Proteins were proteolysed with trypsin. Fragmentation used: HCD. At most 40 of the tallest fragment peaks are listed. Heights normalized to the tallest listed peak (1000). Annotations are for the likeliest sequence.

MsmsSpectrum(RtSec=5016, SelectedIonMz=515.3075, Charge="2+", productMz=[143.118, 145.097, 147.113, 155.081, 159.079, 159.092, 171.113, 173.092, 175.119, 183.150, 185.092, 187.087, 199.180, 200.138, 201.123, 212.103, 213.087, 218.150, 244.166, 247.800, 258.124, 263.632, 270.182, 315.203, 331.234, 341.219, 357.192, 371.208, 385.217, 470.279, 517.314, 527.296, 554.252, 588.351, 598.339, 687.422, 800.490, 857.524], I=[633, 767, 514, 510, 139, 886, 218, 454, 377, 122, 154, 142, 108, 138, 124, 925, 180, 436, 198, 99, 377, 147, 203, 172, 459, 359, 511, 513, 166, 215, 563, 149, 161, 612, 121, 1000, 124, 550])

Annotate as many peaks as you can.
147.11 -> y1, 218.15 -> y2, 331.23 -> y3, 517.31 -> y4, 588.35 -> y5, 687.42 -> y6, 857.52 -> y8, 173.09 -> b2, 200.14 -> y2-H2O, 201.12 -> y2-NH3, 155.08 -> b2-H2O, 212.10 -> b3-H2O, 145.10 -> a2, 143.12 -> int. GI-CO, 171.11 -> int. GI, 258.12 -> int. AW, 270.18 -> int. GIV, 341.22 -> int. GIVA, 357.19 -> int. VAW, 371.21 -> int. AWL, 470.28 -> int. IVAW, 159.09 -> Imm-W

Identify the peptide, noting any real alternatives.
ATGIVAWLAK
Assignment confidence: secure, 99%